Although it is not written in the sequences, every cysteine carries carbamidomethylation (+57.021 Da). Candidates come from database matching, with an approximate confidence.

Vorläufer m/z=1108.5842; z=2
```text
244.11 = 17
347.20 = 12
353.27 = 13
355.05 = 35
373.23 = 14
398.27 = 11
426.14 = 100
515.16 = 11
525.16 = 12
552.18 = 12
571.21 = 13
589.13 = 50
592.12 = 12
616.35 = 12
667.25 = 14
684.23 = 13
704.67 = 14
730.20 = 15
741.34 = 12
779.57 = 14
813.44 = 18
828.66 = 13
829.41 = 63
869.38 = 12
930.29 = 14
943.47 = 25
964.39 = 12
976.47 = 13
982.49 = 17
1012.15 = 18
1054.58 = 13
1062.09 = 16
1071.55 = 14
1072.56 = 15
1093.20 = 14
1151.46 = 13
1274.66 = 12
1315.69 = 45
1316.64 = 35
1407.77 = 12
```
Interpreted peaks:
426.14	b5
829.41	y8-17
589.13	b6
1315.69	y12
1316.64	y12+i
355.05	b4
943.47	y9
1071.55	y10
684.23	b7-18
1054.58	y10-17
571.21	b6-18
616.35	y6
347.20	y3
Peptide: (pyro)-QGADAYIAKPFQPTELVGTVK, probability 90%
Formula: C102H158N24O31; Error: +0.6 ppm; Cleavages seen: 8 of 20; Protein: Response regulator receiver protein (Tery_3248, Q10ZG2); Location: 96-116; Measured neutral mass: 2215.154 Da

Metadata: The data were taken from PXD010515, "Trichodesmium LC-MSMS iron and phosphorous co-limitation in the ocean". The sample under study is from Trichodesmium erythraeum IMS101. The sample: strain: IMS101. Digestion: trypsin. Instrument = Orbitrap Fusion. Expect fragment mass errors of up to 0.5 m/z.